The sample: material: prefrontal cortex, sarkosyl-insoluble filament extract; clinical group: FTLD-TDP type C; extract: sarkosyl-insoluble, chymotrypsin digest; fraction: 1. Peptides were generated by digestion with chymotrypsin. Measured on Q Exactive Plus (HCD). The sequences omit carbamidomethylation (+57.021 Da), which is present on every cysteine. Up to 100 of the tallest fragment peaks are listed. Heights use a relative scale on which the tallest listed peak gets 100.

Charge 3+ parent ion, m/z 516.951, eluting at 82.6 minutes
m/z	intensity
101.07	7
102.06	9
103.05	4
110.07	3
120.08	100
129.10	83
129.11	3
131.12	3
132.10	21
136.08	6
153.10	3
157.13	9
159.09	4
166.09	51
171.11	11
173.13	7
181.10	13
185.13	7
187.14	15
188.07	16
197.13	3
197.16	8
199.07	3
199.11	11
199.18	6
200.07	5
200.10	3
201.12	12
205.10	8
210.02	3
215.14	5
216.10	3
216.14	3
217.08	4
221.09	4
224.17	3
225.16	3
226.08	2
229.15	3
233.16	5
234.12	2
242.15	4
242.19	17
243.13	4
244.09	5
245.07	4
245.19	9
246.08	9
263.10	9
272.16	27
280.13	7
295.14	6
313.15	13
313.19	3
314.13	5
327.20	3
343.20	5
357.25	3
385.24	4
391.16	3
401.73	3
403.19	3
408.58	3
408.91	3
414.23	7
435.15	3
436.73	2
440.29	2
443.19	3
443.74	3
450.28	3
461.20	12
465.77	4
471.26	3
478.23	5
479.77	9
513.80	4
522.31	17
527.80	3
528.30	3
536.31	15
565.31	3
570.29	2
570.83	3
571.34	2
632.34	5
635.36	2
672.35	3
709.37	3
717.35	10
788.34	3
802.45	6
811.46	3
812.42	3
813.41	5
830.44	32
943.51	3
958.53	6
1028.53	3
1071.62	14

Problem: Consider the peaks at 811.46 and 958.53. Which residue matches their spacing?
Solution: Between the peaks lies a gap of 147.07, matching phenylalanine (F), for which the residue mass is 147.07.

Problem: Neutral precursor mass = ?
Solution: 1547.831 Da; that is (m/z − 1.00728) times 3.

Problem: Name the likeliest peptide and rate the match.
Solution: KLPTKNEFIPTNF - firm

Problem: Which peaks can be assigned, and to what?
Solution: immonium E 102.06 | immonium F 120.08 | y1 166.09 | b2-H2O 224.17 | b2-NH3 225.16 | b2 242.19 | y2-NH3 263.10 | y2 280.13 | internal PTN-H2O 295.14 | internal PTN 313.15 | internal PTK 327.20 | internal NEF 391.16 | b4 440.29 | y4-NH3 461.20 | b8-NH3^2+ 471.26 | y4 478.23 | b8^2+ 479.77 | b9-NH3^2+ 527.80 | b9-NH3^2+ isotope 528.30 | b9^2+ 536.31 | internal PTKNE 570.29 | b11^2+ 635.36 | internal PTKNEF 717.35 | b7 811.46 | b8 958.53 | b9 1071.62

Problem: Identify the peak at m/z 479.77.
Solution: m/z 479.77 represents b8^2+, namely the first 8 residues (KLPTKNEF), charge 2+.